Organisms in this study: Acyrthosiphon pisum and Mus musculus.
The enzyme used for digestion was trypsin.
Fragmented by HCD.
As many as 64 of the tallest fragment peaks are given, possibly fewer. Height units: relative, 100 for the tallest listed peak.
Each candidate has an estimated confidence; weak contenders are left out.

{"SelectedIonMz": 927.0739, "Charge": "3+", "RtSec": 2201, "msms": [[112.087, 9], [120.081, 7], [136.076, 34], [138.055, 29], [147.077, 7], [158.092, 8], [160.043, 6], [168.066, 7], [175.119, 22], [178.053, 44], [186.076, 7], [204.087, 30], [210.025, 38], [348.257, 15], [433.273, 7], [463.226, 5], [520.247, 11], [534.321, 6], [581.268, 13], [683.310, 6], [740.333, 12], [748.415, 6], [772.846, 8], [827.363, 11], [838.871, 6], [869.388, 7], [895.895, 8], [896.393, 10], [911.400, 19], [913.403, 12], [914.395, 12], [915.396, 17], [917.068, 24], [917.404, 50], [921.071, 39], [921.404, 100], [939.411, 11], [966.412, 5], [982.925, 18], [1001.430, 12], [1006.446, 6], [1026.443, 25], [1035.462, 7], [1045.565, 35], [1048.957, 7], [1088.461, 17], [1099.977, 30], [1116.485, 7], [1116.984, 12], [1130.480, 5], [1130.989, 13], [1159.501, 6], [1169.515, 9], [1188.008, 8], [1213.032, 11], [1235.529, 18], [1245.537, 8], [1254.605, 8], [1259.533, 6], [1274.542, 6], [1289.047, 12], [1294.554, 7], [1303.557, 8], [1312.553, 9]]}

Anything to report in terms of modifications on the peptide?
None.

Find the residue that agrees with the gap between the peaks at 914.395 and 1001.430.
Subtraction gives 87.035, which matches the residue mass of serine (S) (87.032).

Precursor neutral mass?
Mass (neutral) 2778.200 Da, computed as (m/z − 1.00728) × 3.

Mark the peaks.
175.119 y1 +R, 463.226 y5, 520.247 y6 +G, 683.310 y7 +Y, 740.333 y8 +G, 827.363 y9 +S, 914.395 y10 +S, 1001.430 y11 +S, 1088.461 y12 +S, 1235.529 y13 +F, 838.871 y19 2+, 895.895 y21 2+ +GG, 939.411 y22 2+ +S, 982.925 y23 2+ +S, 1026.443 y24 2+ +S, 1099.977 y25 2+ +F, 581.268 b5, 1274.542 b14, 772.846 b17 2+ +GGR, 1048.957 b23 2+, 1130.480 b24 2+ +Y, 1259.533 b28 2+, 158.092 y1-NH3, 896.393 y10-H2O, 1169.515 y26-NH3 2+, 1213.032 y27-NH3 2+, 147.077 a2, 921.071 parent-H2O 3+, 921.404 parent-NH3 3+, 112.087 imm R-NH3, 120.081 imm F, 136.076 imm Y, 1130.989 b24 2+ M+1

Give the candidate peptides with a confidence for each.
SSYSRFSSSGGGGGGGRFSSSSGYGGGSSR
Match probability: 0.99

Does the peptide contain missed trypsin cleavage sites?
2, after R5 and R17.

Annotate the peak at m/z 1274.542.
At m/z 1274.542 the ion is b14, which denotes the first 14 residues (SSYSRFSSSGGGGG), charge 1+.